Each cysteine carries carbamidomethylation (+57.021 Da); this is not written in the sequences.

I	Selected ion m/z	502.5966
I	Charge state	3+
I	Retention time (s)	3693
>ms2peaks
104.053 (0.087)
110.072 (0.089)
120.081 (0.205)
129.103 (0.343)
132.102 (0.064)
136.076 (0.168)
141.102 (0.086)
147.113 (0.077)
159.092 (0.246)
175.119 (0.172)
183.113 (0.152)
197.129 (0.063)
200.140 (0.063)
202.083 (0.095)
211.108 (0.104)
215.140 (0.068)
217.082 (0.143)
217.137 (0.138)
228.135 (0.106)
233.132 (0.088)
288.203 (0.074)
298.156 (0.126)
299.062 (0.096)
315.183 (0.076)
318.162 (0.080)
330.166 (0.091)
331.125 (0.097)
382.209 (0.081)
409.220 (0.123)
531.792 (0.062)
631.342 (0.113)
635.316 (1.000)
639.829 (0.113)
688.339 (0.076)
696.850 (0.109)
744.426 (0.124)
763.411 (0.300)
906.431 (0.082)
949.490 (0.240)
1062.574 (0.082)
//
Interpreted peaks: y1 at 175.119, y3 at 409.220, y5 at 635.316, y5²⁺ at 318.162, y6 at 763.411, y6²⁺ at 382.209, y7 at 949.490, y8 at 1062.574, y8²⁺ at 531.792, y10²⁺ at 639.829, y11²⁺ at 696.850, b2 at 228.135, y11-NH3²⁺ at 688.339, b2-NH3 at 211.108, a2 at 200.140, internal NS at 202.083, internal SE at 217.082, internal WK at 315.183, internal SEL at 330.166, internal NSE at 331.125, Imm-F at 120.081, Imm-W at 159.092
Best hit: LNSELWKPESFR (0.99)
Chemical formula: C69H104N18O20 | Explained intensity: 64% | Backbone bonds with an ion: 8 of 11 | From protein: Lysine-specific demethylase 3A (KDM3A, Q9Y4C1) | Species: Homo sapiens | Measured neutral mass: 1504.768 Da

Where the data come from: The specimen is from Homo sapiens. Experimental condition: material: bladder tissue; method: LC-MS/MS, Q Exactive HF. Enzymatic digestion was performed using trypsin. Fragmentation mode: HCD.